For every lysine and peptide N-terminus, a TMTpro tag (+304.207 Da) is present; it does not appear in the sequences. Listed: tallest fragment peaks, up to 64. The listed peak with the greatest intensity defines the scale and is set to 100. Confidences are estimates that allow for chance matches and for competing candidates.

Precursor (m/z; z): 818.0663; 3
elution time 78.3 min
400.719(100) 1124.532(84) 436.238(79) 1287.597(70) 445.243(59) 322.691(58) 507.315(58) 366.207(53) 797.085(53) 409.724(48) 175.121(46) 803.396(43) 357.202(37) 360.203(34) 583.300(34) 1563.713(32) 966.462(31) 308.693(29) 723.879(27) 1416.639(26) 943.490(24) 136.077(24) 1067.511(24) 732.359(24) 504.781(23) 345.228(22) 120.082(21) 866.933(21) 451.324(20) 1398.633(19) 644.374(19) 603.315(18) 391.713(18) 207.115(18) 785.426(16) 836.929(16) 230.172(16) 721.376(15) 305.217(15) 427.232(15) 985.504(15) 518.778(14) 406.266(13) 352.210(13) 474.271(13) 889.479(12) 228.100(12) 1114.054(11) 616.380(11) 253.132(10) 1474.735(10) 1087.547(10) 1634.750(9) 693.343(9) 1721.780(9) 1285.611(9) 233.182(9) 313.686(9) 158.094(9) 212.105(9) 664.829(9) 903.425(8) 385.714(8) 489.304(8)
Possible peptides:
1) TTHSSAFEYGTYAEEEGLR [confident]
Calculated mass: 2451.1515 Da | Precursor mass error: +10.4 ppm | Explained intensity: 71% | Cleavages seen: 17 of 18 | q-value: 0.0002 | From protein: Immunoglobulin superfamily member 3 (Igsf3, Q6ZQA6) | Species: Mus musculus | Observed mass: 2451.177 Da | Order not fixed by the main ion series: G17-L18
Ions assigned:
mz,ion
120.082,imm. F
136.077,imm. Y
158.094,y1-NH3
175.121,y1
305.217,intact tag
313.686,b3-H2O(2+)
322.691,b3(2+)
345.228,y3
357.202,b4-H2O(2+)
366.207,b4(2+)
400.719,b5-H2O(2+)
406.266,b1
409.724,b5(2+)
436.238,b6-H2O(2+)
445.243,b6(2+)
474.271,y4
489.304,b2-H2O
507.315,b2
518.778,b7(2+)
583.300,b8(2+)
603.315,y5
616.380,a3
644.374,b3
664.829,b9(2+)
693.343,b10(2+)
732.359,y6
803.396,y7
889.479,b6
966.462,y8
1067.511,y9
1124.532,y10
1287.597,y11
1398.633,y12-H2O
1416.639,y12
1563.713,y13
1634.750,y14
1721.780,y15

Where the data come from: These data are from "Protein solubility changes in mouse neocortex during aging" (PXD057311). Sample organism: Mus musculus. Experimental condition: run type: fraction series; material: neocortex; fraction: basic pH fraction 42. Proteolytic enzyme: trypsin. Note that the data were acquired on Orbitrap Exploris 480 with HCD fragmentation.